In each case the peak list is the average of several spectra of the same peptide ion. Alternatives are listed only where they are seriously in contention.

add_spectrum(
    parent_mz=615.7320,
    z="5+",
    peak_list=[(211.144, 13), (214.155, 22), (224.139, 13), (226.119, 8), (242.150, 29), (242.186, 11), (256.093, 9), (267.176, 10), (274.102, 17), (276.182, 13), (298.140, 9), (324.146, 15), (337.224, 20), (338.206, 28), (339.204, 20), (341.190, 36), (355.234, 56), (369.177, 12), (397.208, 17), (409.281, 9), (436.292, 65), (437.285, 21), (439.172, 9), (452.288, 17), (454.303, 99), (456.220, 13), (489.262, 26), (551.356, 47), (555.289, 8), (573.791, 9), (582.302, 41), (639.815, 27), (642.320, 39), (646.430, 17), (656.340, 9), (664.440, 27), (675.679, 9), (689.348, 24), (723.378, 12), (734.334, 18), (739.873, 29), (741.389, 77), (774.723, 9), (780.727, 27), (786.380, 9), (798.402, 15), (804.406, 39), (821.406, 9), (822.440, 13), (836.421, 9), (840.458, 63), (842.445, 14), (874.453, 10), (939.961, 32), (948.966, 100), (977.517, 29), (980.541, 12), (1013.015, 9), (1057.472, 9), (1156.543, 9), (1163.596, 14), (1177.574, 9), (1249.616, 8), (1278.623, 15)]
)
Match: QLIVPLADSLKPGTYTVDWHVVSVDGHK
Conf.: very high
Chemical formula: C141H220N36O41 | Calculated monoisotopic mass: 3073.6237 Da | Bonds covered: 20 of 27 | Taxon: Escherichia coli
Assigned peaks: y17^2 = 948.966, b4 = 454.303, y7 = 741.389, b4-H2O = 436.292, y8 = 840.458, b3 = 355.234, b5 = 551.356, y10^2 = 582.302, y22^3 = 804.406, y6 = 642.320, y3 = 341.190, y17-H2O^2 = 939.961, b2 = 242.150, y13^2 = 739.873, y9 = 977.517, b3-NH3 = 338.206, y11^2 = 639.815, b6 = 664.440, y21^3 = 780.727, y9^2 = 489.262, y12^2 = 689.348, a2 = 214.155, b3-H2O = 337.224, ADS internal = 274.102, PLAD internal = 397.208, b6-H2O = 646.430, y11 = 1278.623, WH internal = 324.146, y10 = 1163.596, PL internal = 211.144, y4 = 456.220, b2-H2O = 224.139, y8-H2O = 822.440, y7-H2O = 723.378, LK internal = 242.186, y24^3 = 874.453, y18^3 = 675.679, DWH internal = 439.172, y14^2 = 821.406, y18^2 = 1013.015, ADS-H2O internal = 256.093, y10-NH3^2 = 573.791, y5 = 555.289

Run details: organism=Escherichia coli. Fragmentation was carried out by HCD.